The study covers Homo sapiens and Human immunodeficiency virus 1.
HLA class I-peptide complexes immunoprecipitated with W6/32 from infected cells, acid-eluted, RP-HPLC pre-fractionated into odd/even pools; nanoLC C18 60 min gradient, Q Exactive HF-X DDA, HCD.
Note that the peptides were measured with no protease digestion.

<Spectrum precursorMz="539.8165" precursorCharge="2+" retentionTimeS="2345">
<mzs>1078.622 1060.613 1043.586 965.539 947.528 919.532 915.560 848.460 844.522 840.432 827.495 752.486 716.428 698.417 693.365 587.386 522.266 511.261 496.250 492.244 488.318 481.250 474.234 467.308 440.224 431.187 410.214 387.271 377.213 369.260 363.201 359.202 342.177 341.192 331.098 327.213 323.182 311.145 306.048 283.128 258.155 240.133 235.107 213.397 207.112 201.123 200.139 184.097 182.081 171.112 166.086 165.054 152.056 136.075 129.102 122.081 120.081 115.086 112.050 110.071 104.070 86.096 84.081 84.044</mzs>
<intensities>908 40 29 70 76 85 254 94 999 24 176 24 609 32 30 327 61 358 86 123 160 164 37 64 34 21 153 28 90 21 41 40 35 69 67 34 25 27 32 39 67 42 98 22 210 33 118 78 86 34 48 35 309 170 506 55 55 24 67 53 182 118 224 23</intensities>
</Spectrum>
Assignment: YAKEVTRVL (high, 99%)
PTMs: none; Formula: C49H83N13O14; Calculated monoisotopic mass: 1077.6182 Da; Bonds covered: 8 of 8; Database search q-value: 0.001; Observed mass: 1077.618 Da; Stretches of unproven order: none
Peak labels:
84.04: imm(E-H2O)
84.08: imm(K-NH3)
86.10: imm(L/I)
136.08: imm(Y)
200.14: int AK
201.12: int VT
207.11: a2
235.11: b2
258.16: int TR
363.20: b3
369.26: y3-H2O
387.27: y3
474.23: b4-H2O
488.32: y4
492.24: b4
587.39: y5
698.42: y6-H2O
716.43: y6
827.50: y7-NH3
844.52: y7
848.46: b7
915.56: y8
919.53: a8
947.53: b8
1078.62: p